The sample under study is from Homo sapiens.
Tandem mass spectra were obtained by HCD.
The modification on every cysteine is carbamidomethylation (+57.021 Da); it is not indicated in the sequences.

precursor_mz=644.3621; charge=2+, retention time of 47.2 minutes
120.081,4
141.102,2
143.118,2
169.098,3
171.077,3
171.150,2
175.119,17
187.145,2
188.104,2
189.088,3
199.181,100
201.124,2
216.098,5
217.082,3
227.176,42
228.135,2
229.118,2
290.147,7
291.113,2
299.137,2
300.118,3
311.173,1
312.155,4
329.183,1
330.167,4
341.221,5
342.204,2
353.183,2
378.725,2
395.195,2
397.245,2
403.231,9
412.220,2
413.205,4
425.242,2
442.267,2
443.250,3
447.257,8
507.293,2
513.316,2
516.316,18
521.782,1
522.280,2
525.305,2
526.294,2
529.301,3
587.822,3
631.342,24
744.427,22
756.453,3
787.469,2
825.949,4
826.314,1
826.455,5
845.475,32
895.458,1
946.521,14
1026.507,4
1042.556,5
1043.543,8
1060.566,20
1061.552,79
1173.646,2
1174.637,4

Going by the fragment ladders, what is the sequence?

Precursor: m/z 644.3621; charge: 2+; neutral mass: 1286.710 Da.

Take water plus a proton (19.018) as the start and read the y series from the C-terminus:
y1 175.119: +156.101 = R
y2 290.147: +115.028 = D
y3 403.231: +113.084 = L/I
y4 516.316: +113.085 = L/I
y5 631.342: +115.026 = D
y6 744.427: +113.085 = L/I
y7 845.475: +101.048 = T
y8 946.521: +101.046 = T
y9 1061.552: +115.031 = tentatively D
y10 1174.637: +113.085 = L/I
From the final y ion to the whole peptide (MH+): 113.08 = L/I

The b series goes from the N-terminus, and its starting value is a proton (1.007):
b2 227.176: +226.169 = tentatively L/I + L/I
b3 342.204: +115.028 = tentatively D
b4 443.250: +101.046 = T

Combined: LL(115.028 Da)TTLDLLDR. These steps give only the mass of each gap. Any L could be I.

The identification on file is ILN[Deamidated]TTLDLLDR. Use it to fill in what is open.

115.028: N[Deamidated], 115.027 by calculation
The whole peptide comes to 1286.708 Da, against 1286.710 measured.

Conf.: 0.99
Annotated peaks:
199.181: a2
1061.552: y9
227.176: b2
845.475: y7
631.342: y5
744.427: y6
516.316: y4
175.119: y1
946.521: y8
403.231: y3
1043.543: y9-H2O
290.147: y2
330.167: internal LN[Deamidated]T
1174.637: y10
312.155: internal LN[Deamidated]T-H2O
217.082: internal N[Deamidated]T
189.088: internal N[Deamidated]T-CO
443.250: b4
587.822: y10++
526.294: b5-H2O
201.124: internal LN[Deamidated]-CO
425.242: b4-H2O
342.204: b3
229.118: internal LN[Deamidated]